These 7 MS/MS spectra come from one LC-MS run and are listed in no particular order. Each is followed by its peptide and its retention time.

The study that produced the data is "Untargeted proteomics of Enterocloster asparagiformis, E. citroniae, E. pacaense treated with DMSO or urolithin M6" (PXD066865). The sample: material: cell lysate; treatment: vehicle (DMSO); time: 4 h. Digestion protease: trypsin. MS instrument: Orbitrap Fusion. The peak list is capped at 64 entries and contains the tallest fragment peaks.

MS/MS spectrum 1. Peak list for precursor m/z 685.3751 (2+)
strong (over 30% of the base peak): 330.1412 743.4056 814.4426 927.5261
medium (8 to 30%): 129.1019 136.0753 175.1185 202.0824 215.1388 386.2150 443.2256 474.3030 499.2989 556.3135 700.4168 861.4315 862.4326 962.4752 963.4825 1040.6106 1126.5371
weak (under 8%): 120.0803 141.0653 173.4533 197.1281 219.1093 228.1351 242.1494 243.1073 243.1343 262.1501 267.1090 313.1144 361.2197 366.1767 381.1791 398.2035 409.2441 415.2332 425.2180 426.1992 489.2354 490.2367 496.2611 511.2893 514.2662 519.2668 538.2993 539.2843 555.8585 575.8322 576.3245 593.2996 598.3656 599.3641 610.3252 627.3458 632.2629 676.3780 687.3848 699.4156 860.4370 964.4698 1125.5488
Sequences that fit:
#1 SNQLLAGPDIVSR	0.99
Fragment assignments: 175.1185 = y1, 202.0824 = b2, 242.1494 = QL internal, 243.1073 = NQ internal, 262.1501 = y2, 313.1144 = b3-NH3, 330.1412 = b3, 361.2197 = y3, 415.2332 = a4, 425.2180 = b4-H2O, 426.1992 = b4-NH3, 443.2256 = b4, 474.3030 = y4, 538.2993 = b5-H2O, 539.2843 = b5-NH3, 556.3135 = b5, 575.8322 = y11-H2O^2, 576.3245 = y11-NH3^2, 610.3252 = b6-NH3, 627.3458 = b6, 743.4056 = y7, 814.4426 = y8, 927.5261 = y9, 1040.6106 = y10
tR = 89.2 min

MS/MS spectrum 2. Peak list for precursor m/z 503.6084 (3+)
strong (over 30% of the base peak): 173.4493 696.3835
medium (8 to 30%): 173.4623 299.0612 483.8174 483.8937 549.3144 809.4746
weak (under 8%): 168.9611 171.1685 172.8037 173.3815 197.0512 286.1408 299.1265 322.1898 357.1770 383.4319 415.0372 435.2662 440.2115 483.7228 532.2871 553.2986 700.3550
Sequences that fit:
#1 VADAITEIFNIFR	0.99
Fragment assignments: 286.1408 = b3, 322.1898 = y2, 357.1770 = b4, 435.2662 = y3, 532.2871 = y4-NH3, 549.3144 = y4, 553.2986 = b6-H2O, 696.3835 = y5, 700.3550 = b7, 809.4746 = y6
tR = 166.0 min

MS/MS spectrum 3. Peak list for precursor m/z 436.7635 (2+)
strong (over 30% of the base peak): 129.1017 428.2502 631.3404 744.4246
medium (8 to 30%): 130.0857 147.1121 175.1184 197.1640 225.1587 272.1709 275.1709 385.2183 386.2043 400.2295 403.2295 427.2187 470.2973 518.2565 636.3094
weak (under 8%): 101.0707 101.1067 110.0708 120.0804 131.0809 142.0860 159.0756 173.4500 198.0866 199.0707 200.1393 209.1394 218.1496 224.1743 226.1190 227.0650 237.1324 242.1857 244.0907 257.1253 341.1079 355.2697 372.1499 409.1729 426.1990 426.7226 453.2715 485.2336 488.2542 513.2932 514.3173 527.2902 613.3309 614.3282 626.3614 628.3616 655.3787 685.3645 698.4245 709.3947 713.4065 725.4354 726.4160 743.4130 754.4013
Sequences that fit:
#1 KLLDQGAK	0.99
Fragment assignments: 101.0707 = Q immonium, 101.1067 = a1, 129.1017 = y1-H2O, 130.0857 = y1-NH3, 147.1121 = y1, 200.1393 = y2-H2O, 218.1496 = y2, 224.1743 = b2-H2O, 225.1587 = b2-NH3, 242.1857 = b2, 244.0907 = DQ internal, 257.1253 = QGA internal, 275.1709 = y3, 355.2697 = b3, 372.1499 = DQGA internal, 385.2183 = y4-H2O, 386.2043 = y4-NH3, 403.2295 = y4, 428.2502 = p-NH3^2, 453.2715 = b4-NH3, 470.2973 = b4, 518.2565 = y5, 613.3309 = y6-H2O, 631.3404 = y6, 655.3787 = b6, 726.4160 = b7, 744.4246 = y7
tR = 28.7 min

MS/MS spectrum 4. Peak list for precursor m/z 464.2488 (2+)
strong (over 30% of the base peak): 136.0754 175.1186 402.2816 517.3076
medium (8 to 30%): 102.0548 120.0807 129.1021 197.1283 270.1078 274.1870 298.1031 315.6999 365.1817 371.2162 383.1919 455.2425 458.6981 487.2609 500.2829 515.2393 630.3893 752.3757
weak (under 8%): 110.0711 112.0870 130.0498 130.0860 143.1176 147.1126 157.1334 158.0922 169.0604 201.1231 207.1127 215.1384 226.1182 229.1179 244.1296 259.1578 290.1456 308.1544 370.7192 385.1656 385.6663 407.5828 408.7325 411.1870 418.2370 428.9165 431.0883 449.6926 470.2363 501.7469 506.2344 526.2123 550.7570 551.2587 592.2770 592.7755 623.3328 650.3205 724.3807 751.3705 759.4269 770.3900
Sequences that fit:
#1 (pyro)-QGEIDKVR	0.99
Fragment assignments: 102.0548 = E immonium, 112.0870 = R-NH3 immonium, 158.0922 = y1-NH3, 169.0604 = b2, 175.1186 = y1, 201.1231 = ID-CO internal, 229.1179 = ID internal, 244.1296 = DK internal, 259.1578 = y4^2, 270.1078 = a3, 274.1870 = y2, 298.1031 = b3, 315.6999 = y5^2, 371.2162 = y6-H2O^2, 383.1919 = a4, 402.2816 = y3, 408.7325 = y7^2, 411.1870 = b4, 455.2425 = p-H2O^2, 500.2829 = y4-NH3, 517.3076 = y4, 526.2123 = b5, 630.3893 = y5, 759.4269 = y6
tR = 49.9 min

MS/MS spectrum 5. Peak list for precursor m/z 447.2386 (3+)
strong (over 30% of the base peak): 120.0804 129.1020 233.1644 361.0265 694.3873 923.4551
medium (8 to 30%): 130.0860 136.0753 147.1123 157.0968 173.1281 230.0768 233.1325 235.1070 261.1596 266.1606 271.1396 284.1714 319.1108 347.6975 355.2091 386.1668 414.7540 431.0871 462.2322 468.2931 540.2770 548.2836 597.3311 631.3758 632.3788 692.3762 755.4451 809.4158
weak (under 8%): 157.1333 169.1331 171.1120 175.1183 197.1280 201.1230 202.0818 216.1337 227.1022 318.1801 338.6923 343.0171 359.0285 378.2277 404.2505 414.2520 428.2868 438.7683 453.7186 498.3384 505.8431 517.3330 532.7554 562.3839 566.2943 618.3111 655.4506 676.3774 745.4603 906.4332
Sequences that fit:
#1 FIGVNDPELAHK	0.99
Fragment assignments: 120.0804 = F immonium, 129.1020 = y1-H2O, 130.0860 = y1-NH3, 147.1123 = y1, 157.0968 = GV internal, 171.1120 = IG internal, 202.0818 = ND-CO internal, 227.1022 = PE internal, 230.0768 = ND internal, 233.1644 = a2, 261.1596 = b2, 266.1606 = y2-H2O, 271.1396 = GVN internal, 284.1714 = y2, 318.1801 = b3, 338.6923 = y6-H2O^2, 347.6975 = y6^2, 355.2091 = y3, 386.1668 = GVND internal, 453.7186 = y8-NH3^2, 462.2322 = y8^2, 468.2931 = y4, 540.2770 = y10^2, 548.2836 = PELAH internal, 597.3311 = y5, 676.3774 = y6-H2O, 694.3873 = y6, 809.4158 = y7, 906.4332 = y8-NH3, 923.4551 = y8
tR = 71.5 min

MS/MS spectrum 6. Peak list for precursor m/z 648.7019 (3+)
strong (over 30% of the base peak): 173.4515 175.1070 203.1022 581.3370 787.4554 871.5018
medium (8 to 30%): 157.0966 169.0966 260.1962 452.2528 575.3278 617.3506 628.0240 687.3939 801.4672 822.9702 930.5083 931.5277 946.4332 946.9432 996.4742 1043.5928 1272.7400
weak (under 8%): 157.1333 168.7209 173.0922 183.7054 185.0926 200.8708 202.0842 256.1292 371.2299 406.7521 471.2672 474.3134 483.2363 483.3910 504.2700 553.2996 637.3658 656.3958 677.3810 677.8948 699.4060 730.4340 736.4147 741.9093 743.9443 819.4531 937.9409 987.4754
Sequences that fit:
#1 TTPASLTTKIEALLDEIK	0.99
Fragment assignments: 169.0966 = PA internal, 175.1070 = a2, 185.0926 = b2-H2O, 203.1022 = b2, 256.1292 = PAS internal, 260.1962 = y2, 371.2299 = y3-H2O, 504.2700 = y4, 553.2996 = b6-H2O, 581.3370 = y16^3, 617.3506 = y5, 687.3939 = y12^2, 730.4340 = y6, 743.9443 = y13^2, 787.4554 = y14^2, 801.4672 = y7, 822.9702 = y15^2, 871.5018 = y16^2, 930.5083 = y8, 1043.5928 = y9, 1272.7400 = y11
tR = 146.5 min

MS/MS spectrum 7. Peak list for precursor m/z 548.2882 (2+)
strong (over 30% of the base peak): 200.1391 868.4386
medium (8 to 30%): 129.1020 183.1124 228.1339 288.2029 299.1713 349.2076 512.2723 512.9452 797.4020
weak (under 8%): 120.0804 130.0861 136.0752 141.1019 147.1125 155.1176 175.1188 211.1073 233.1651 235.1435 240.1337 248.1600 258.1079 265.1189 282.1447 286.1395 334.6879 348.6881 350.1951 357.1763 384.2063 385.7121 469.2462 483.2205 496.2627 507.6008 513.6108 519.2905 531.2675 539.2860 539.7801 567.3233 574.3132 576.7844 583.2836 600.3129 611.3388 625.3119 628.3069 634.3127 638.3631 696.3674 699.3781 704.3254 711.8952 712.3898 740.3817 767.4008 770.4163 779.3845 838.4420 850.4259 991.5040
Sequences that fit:
#1 NIAGEVYTTK	0.99
Fragment assignments: 129.1020 = y1-H2O, 130.0861 = y1-NH3, 136.0752 = Y immonium, 147.1125 = y1, 200.1391 = a2, 211.1073 = b2-NH3, 228.1339 = b2, 248.1600 = y2, 258.1079 = AGE internal, 265.1189 = YT internal, 282.1447 = b3-NH3, 286.1395 = GEV internal, 299.1713 = b3, 349.2076 = y3, 357.1763 = AGEV internal, 512.2723 = y4, 539.2860 = p-H2O^2, 611.3388 = y5, 740.3817 = y6, 779.3845 = y7-H2O, 797.4020 = y7, 850.4259 = y8-H2O, 868.4386 = y8
tR = 58.3 min